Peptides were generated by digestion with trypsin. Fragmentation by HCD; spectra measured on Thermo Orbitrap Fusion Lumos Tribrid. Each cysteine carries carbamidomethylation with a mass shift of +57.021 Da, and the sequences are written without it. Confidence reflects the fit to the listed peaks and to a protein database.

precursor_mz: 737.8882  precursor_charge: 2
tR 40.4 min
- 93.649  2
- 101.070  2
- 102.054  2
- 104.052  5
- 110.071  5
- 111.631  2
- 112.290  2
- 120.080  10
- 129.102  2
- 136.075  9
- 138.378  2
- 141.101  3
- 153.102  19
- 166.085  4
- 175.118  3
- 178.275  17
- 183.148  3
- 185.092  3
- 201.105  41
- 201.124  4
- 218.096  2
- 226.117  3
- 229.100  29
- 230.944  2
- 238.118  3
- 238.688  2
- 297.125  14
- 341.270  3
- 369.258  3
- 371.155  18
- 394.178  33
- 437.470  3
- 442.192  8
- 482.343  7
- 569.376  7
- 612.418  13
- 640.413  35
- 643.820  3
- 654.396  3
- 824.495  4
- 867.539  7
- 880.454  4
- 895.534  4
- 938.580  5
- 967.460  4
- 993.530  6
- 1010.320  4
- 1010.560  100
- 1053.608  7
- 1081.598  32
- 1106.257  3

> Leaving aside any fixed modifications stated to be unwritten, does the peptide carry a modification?
No, there is none to report.

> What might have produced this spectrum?
RVIISAPSADAPMF - 0.99

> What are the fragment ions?
- 104.052: immonium M
- 120.080: immonium F
- 166.085: y1+
- 185.092: PS internal
- 201.105: PM-CO internal
- 201.124: IS internal
- 229.100: PM internal
- 297.125: y2+
- 369.258: b3+
- 371.155: PSAD internal
- 394.178: y3+
- 442.192: PSADA internal
- 482.343: b4+
- 569.376: b5+
- 612.418: a6+
- 640.413: b6+
- 824.495: b8+
- 867.539: a9+
- 895.534: b9+
- 993.530: b10-NH3+
- 1010.560: b10+
- 1053.608: a11+
- 1081.598: b11+